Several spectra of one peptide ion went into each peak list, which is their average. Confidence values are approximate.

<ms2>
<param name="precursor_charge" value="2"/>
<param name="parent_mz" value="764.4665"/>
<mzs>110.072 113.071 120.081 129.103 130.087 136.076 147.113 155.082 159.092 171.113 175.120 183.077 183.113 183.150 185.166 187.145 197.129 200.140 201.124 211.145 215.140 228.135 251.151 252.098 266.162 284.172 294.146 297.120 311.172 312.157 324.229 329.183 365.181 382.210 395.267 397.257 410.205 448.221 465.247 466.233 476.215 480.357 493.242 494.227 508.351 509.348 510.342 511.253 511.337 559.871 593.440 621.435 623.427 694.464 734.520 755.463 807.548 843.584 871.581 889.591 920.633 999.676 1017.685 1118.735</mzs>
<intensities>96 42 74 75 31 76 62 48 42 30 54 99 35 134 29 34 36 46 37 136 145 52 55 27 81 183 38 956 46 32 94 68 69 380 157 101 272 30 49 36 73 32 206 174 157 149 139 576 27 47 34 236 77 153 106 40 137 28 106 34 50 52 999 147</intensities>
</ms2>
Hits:
1. Q[Gln->pyro-Glu]ANLTPLLAILLHK	near certain
PTMs: cyclisation to pyroglutamate on Q1
Formula: C72H122N18O18
Theoretical neutral mass: 1526.9184 Da
Share of listed intensity explained: 85%
Residues whose order the peaks leave open: Q1-A2
Peak assignments:
110.072 Imm-H
129.103 y1-H2O
130.087 y1-NH3
147.113 y1
155.082 a2
183.077 b2
183.150 int. PL-CO
187.145 int. LT-CO
197.129 int. LT-H2O
200.140 int. NL-CO
211.145 int. PL
215.140 int. LT
228.135 int. NL
251.151 int. LH
266.162 y2-H2O
284.172 y2
297.120 b3
311.172 int. NLT-H2O
324.229 int. PLL
329.183 int. NLT
382.210 a4
395.267 int. PLLA
397.257 y3
410.205 b4
493.242 b5-H2O
494.227 b5-NH3
508.351 int. PLLAI
509.348 y9^2
510.342 y4
511.253 b5
511.337 y4 M+1
559.871 y10^2
621.435 int. PLLAIL
623.427 y5
694.464 y6
755.463 parent-H2O^2
807.548 y7
920.633 y8
1017.685 y9
1118.735 y10

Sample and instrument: The biological source of the sample is Escherichia coli. Fragment ions were generated by HCD.